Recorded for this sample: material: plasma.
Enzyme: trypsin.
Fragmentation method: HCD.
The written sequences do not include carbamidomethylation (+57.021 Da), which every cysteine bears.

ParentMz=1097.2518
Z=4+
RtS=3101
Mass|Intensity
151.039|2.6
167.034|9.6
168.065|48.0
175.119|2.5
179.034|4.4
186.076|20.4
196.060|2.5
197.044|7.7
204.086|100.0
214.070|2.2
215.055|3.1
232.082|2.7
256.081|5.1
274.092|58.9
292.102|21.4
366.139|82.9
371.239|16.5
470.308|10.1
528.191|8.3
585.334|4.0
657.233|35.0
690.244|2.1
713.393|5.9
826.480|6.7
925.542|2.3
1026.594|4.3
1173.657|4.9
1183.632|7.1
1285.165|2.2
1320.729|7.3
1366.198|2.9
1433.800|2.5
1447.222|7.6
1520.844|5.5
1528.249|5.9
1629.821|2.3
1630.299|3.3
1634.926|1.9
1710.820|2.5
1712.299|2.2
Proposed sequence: VSNQTLSLFFTVLQDVPVR, glycosylated (about 2223 Da of glycan, composition uncertain) (strong, 90%)
Neutral mass: 4384.978 Da
Interpreted peaks:
y1 175.12
y3 371.24
y4 470.31
y5 585.33
y6 713.39
y7 826.48
y8 925.54
y9 1026.59
y10 1173.66
y11 1320.73
y13 1520.84
oxonium HexNAc-2H2O 168.07
oxonium HexNAc-H2O 186.08
oxonium HexNAc 204.09
oxonium HexHexNAc 366.14
oxonium Hex2HexNAc 528.19
Y1^2 1183.63
Y2^2 1285.17
Y3^2 1366.20
Y4^2 1447.22
Y5^2 1528.25